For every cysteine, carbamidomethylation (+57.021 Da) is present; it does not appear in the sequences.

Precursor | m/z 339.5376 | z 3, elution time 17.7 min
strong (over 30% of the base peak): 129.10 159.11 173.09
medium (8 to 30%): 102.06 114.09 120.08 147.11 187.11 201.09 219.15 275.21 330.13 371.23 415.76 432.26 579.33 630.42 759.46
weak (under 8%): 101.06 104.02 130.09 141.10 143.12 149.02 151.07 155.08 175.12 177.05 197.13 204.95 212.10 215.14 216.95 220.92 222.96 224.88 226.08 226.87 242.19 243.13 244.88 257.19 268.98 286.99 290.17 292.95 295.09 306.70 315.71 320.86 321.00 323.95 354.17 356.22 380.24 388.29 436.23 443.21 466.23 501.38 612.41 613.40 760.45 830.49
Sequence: SVAEEIIKK
Estimated confidence: very high
Molecular formula: C45H81N11O15; Matched intensity: 69%; From protein: Elongation factor G (fusA, P80868); Taxon: Bacillus subtilis
Explained peaks: a2 (159.11) | internal-AE-CO (173.09) | y1-H2O (129.10) | internal-AE (201.09) | y5 (630.42) | y7^2 (415.76) | y2 (275.21) | b2 (187.11) | y1 (147.11) | imm. E (102.06) | internal-AEE (330.13) | y6-H2O^2 (371.23) | y6 (759.46) | y3 (388.29) | y1-NH3 (130.09) | y4 (501.38) | internal-IK (242.19) | internal-EI-CO (215.14) | y5-H2O (612.41) | y2-H2O (257.19) | y7 (830.49) | internal-EI (243.13) | y6^2 (380.24) | internal-AEEI (443.21) | y5-NH3 (613.40) | internal-EII (356.22) | y5-H2O^2 (306.70)

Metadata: The sample comes from Bacillus subtilis. Experimental condition: strain: NCIB3610. Cleavage enzyme: trypsin. The instrument used was Q Exactive.